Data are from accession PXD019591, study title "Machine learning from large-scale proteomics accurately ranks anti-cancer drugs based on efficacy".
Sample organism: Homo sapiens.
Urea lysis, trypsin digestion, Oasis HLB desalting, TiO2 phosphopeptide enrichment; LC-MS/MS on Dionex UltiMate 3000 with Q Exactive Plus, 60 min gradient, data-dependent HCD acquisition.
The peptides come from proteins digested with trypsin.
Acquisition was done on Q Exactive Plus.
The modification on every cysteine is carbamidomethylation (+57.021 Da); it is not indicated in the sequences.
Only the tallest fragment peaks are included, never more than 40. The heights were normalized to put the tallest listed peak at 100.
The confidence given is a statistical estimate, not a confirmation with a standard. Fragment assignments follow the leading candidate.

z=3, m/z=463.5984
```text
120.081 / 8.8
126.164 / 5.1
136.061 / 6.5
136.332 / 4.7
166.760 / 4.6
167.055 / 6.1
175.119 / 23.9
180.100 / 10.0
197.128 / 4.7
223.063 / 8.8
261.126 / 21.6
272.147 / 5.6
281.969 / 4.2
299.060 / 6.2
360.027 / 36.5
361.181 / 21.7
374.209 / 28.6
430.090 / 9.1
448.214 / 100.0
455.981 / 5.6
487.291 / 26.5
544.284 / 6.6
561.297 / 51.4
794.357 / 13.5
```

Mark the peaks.
- y1, 175.119
- y3, 361.181
- y4, 448.214
- y5, 561.297
- b2, 261.126
- b3, 374.209
- b4, 487.291
- y5-H2O^2+, 272.147
- b2-CH4SO, 197.128

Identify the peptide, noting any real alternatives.
LM(ox)LLLEVISGER (high)

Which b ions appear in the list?
b2, b3 and b4.

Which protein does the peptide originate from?
Alpha-actinin-1 (ACTN1, P12814), residues 65 to 76; number of other genes with the same peptide: 3.

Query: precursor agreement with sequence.
The theoretical m/z is 463.5988, which gives an error of -0.8 ppm.